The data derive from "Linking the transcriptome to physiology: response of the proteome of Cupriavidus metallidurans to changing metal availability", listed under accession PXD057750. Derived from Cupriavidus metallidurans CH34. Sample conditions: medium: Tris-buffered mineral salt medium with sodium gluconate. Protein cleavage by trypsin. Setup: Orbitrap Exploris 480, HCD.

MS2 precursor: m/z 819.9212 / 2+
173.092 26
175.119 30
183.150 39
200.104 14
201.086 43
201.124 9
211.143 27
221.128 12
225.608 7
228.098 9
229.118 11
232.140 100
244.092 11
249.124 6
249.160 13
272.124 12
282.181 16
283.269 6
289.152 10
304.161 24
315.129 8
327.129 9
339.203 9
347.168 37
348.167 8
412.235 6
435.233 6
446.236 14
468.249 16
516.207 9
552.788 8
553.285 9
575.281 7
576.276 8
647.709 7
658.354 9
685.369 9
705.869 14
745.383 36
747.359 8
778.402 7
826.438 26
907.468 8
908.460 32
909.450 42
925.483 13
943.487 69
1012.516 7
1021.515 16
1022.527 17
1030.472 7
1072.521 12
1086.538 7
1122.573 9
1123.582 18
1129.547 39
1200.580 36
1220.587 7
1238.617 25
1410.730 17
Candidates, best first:
  VEPLAGEPVNLTDER | 99%
Mods: none
Precursor error: +1.1 ppm
Share of listed intensity explained: 29%
Cleavages seen: 8 of 14
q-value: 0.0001
Protein's organism: Cupriavidus metallidurans
Measured neutral mass: 1637.828 Da
Residues whose order the peaks leave open: V1-E2, P3-L4, P8-V9, N10-D13
Peaks accounted for: 175.119 [y1], 201.124 [a2], 229.118 [b2], 282.181 [int. PLA], 304.161 [y2], 339.203 [int. PLAG], 705.869 [y13++], 747.359 [y6], 925.483 [y8-H2O], 943.487 [y8], 1072.521 [y9], 1129.547 [y10], 1200.580 [y11], 1410.730 [y13]